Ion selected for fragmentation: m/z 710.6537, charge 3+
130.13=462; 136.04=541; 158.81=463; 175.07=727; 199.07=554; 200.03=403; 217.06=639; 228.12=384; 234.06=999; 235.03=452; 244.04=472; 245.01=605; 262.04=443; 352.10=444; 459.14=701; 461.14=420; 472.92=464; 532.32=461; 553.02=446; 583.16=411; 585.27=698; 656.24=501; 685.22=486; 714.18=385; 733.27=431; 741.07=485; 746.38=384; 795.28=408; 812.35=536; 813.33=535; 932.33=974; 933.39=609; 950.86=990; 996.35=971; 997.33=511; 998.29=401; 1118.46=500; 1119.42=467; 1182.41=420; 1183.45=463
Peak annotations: y(1) +R = 175.07, y(4) +SAK = 461.14, y(9) = 996.35, y(10) +W = 1182.41, b(2) +NF = 262.04, a(2) = 234.06, imm W = 158.81, y(9) M+1 = 997.33
Putative IDs:
#1 NFDELTDLWGEM[Oxidation]SDSAKR: 0.90
Modifications: oxidation on M12
Calculated monoisotopic mass: 2128.9371 Da
Precursor error: +1.0 ppm
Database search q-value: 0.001
Neutral mass: 2128.939 Da

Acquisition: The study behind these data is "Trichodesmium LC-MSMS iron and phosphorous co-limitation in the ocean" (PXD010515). The sample under study is from Trichodesmium erythraeum IMS101. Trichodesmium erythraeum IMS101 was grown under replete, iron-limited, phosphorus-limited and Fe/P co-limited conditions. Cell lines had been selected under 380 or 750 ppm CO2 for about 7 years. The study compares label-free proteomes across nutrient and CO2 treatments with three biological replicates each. Sample conditions: strain: IMS101. The digesting enzyme was trypsin. Analysis was carried out on Orbitrap Fusion. The fragment scans are low resolution (about ±0.5 m/z).